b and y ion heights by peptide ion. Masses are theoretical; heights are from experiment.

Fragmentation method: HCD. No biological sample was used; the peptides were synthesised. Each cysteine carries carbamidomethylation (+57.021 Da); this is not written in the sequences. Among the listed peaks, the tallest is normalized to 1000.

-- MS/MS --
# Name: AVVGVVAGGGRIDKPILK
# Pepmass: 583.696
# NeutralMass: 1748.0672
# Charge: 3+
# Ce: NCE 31
|#|mz|Relative|ion|
|---|---|---|---|
|1|147.113|90|y1|
|2|171.113|710|b2|
|3|260.197|150|y2|
|4|270.181|100|b3|
|5|327.203|290|b4|
|6|426.271|110|b5|
|7|470.334|130|y4|
|8|525.340|20|b6|
|9|548.846|30|y10^2|
|10|577.356|240|y11^2|
|11|598.429|140|y5|
|12|612.875|450|y12^2|
|13|662.409|650|y13^2|
|14|711.943|180|y14^2|
|15|740.454|1000|y15^2|
|16|789.988|810|y16^2|
|17|1153.705|30|y11|
|18|1224.742|30|y12|

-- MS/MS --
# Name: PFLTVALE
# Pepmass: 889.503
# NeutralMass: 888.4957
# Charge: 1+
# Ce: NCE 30
|#|mz|Relative|ion|
|---|---|---|---|
|1|245.128|989|b2|
|2|358.213|1000|b3|
|3|459.260|591|b4|
|4|558.329|318|b5|
|5|629.366|500|b6|

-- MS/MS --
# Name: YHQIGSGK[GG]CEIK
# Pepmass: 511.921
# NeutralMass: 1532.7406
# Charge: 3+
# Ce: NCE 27
|#|mz|Relative|ion|
|---|---|---|---|
|1|147.113|550|y1|
|2|260.197|310|y2|
|3|301.130|610|b2|
|4|396.208|160|y5^2|
|5|424.718|150|y6^2|
|6|429.188|220|b3|
|7|468.234|280|y7^2|
|8|493.246|1000|b8^2|
|9|496.745|80|y8^2|
|10|542.272|160|b4|
|11|549.270|450|y4|
|12|553.287|130|y9^2|
|13|599.294|130|b5|
|14|617.316|150|y10^2|
|15|637.783|160|b10^2|
|16|685.846|230|y11^2|
|17|686.326|190|b6|
|18|694.325|130|b11^2|
|19|791.408|100|y5|
|20|848.429|140|y6|
|21|935.461|130|y7|
|22|992.483|140|y8|

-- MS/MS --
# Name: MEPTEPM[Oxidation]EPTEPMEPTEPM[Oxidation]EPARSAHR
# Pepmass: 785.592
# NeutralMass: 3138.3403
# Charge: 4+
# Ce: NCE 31
|#|mz|Relative|ion|
|---|---|---|---|
|1|175.119|170|y1|
|2|261.090|200|b2|
|3|358.143|210|b3|
|4|397.723|80|y7^2|
|5|459.191|40|b4|
|6|498.909|190|y13^3|
|7|584.288|230|y10^2|
|8|588.233|220|b5|
|9|617.954|600|y16^3|
|10|648.809|50|y11^2|
|11|685.286|100|b6|
|12|699.333|110|y12^2|
|13|727.002|170|y19^3|
|14|747.860|1000|y13^2|
|15|794.438|20|y7|
|16|812.381|220|y14^2|
|17|832.322|60|b7|
|18|851.379|140|y22^3|
|19|877.901|140|y15^2|
|20|926.427|670|y16^2|
|21|960.426|20|y25^3|
|22|961.364|160|b8|
|23|990.949|50|y17^2|
|24|1041.473|50|y18^2|
|25|1089.999|80|y19^2|
|26|1154.520|50|y20^2|
|27|1288.507|120|b11|

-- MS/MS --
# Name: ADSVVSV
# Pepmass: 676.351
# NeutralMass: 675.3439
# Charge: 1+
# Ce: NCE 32
|#|mz|Relative|ion|
|---|---|---|---|
|1|118.086|30|y1|
|2|187.071|197|b2|
|3|205.118|318|y2|
|4|274.103|1000|b3|
|5|304.187|106|y3|
|6|373.172|803|b4|
|7|472.240|121|b5|
|8|559.272|30|b6|

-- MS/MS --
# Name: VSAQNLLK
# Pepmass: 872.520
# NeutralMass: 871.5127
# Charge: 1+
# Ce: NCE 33
|#|mz|Relative|ion|
|---|---|---|---|
|1|147.113|230|y1|
|2|187.108|200|b2|
|3|260.197|400|y2|
|4|373.281|510|y3|
|5|386.203|400|b4|
|6|487.324|870|y4|
|7|500.246|910|b5|
|8|613.330|1000|b6|
|9|615.382|280|y5|
|10|686.420|390|y6|
|11|726.414|280|b7|
|12|773.452|290|y7|

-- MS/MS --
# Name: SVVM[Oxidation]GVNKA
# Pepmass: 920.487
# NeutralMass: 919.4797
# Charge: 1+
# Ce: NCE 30
|#|mz|Relative|ion|
|---|---|---|---|
|1|187.108|260|b2|
|2|218.150|280|y2|
|3|286.176|540|b3|
|4|332.193|1000|y3|
|5|431.261|200|y4|
|6|433.212|380|b4|
|7|488.283|900|y5|
|8|490.233|800|b5|
|9|589.301|540|b6|
|10|635.318|700|y6|
|11|703.344|140|b7|
|12|734.387|580|y7|

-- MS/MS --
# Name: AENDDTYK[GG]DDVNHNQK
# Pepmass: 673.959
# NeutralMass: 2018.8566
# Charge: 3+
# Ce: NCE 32
|#|mz|Relative|ion|
|---|---|---|---|
|1|147.113|100|y1|
|2|201.087|960|b2|
|3|275.171|120|y2|
|4|315.130|60|b3|
|5|389.214|370|y3|
|6|427.709|100|y7^2|
|7|485.223|80|y8^2|
|8|526.273|360|y4|
|9|545.184|70|b5|
|10|606.292|330|y9^2|
|11|640.316|500|y5|
|12|687.823|470|y10^2|
|13|738.347|480|y11^2|
|14|739.385|280|y6|
|15|795.861|550|y12^2|
|16|816.332|60|b13^2|
|17|853.374|650|y13^2|
|18|854.411|320|y7|
|19|910.396|1000|y14^2|
|20|969.438|890|y8|
|21|974.917|80|y15^2|
|22|1211.576|290|y9|
|23|1374.640|150|y10|

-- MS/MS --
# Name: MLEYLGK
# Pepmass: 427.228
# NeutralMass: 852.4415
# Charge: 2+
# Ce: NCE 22
|#|mz|Relative|ion|
|---|---|---|---|
|1|147.113|20|y1|
|2|204.134|80|y2|
|3|245.132|310|b2|
|4|317.218|60|y3|
|5|361.708|30|y6^2|
|6|374.174|40|b3|
|7|480.282|140|y4|
|8|537.238|10|b4|
|9|609.324|1000|y5|
|10|722.408|670|y6|

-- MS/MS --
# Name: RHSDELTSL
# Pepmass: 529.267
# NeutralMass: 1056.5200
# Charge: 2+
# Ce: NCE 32
|#|mz|Relative|ion|
|---|---|---|---|
|1|132.102|270|y1|
|2|219.134|660|y2|
|3|248.617|70|b4^2|
|4|294.167|60|b2|
|5|313.138|340|b5^2|
|6|320.182|60|y3|
|7|369.680|260|b6^2|
|8|381.199|30|b3|
|9|420.204|170|b7^2|
|10|463.720|60|b8^2|
|11|496.226|280|b4|
|12|625.269|1000|b5|
|13|738.353|730|b6|
|14|839.401|390|b7|
|15|926.433|130|b8|

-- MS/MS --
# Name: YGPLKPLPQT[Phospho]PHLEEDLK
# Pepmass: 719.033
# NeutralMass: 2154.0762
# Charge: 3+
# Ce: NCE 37
|#|mz|Relative|ion|
|---|---|---|---|
|1|147.113|600|y1|
|2|221.092|70|b2|
|3|260.197|1000|y2|
|4|318.145|530|b3|
|5|375.224|120|y3|
|6|431.229|180|b4|
|7|442.230|100|y7^2|
|8|490.756|140|y8^2|
|9|504.266|90|y4|
|10|559.324|120|b5|
|11|588.297|100|b10^2|
|12|633.309|140|y5|
|13|636.823|50|b11^2|
|14|693.819|180|y11^2|
|15|746.393|290|y6|
|16|769.461|300|b7|
|17|883.452|120|y7|
|18|980.505|430|y8|
|19|1386.630|60|y11|

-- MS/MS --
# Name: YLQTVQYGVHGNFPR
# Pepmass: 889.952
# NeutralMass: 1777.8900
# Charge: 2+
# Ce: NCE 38
|#|mz|Relative|ion|
|---|---|---|---|
|1|175.119|330|y1|
|2|272.172|250|y2|
|3|277.155|420|b2|
|4|405.213|330|b3|
|5|419.240|110|y3|
|6|506.261|80|b4|
|7|533.283|110|y4|
|8|590.305|460|y5|
|9|727.363|650|y6|
|10|826.432|240|y7|
|11|883.453|890|y8|
|12|1046.517|1000|y9|
|13|1174.575|810|y10|
|14|1273.644|460|y11|
|15|1374.691|430|y12|
|16|1502.750|90|y13|

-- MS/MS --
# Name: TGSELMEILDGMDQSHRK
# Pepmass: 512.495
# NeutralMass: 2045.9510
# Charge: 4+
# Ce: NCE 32
|#|mz|Relative|ion|
|---|---|---|---|
|1|147.113|180|y1|
|2|159.076|60|b2|
|3|303.214|60|y2|
|4|328.185|70|y5^2|
|5|375.151|120|b4|
|6|385.699|70|y6^2|
|7|440.273|70|y3|
|8|451.219|60|y7^2|
|9|479.730|650|y8^2|
|10|488.235|230|b5|
|11|527.305|120|y4|
|12|537.243|1000|y9^2|
|13|593.785|980|y10^2|
|14|619.276|90|b6|
|15|650.327|330|y11^2|
|16|655.363|180|y5|
|17|714.849|130|y12^2|
|18|748.318|190|b7|
|19|770.390|130|y6|
|20|861.402|40|b8|
|21|958.452|60|y8|
|22|1073.479|70|y9|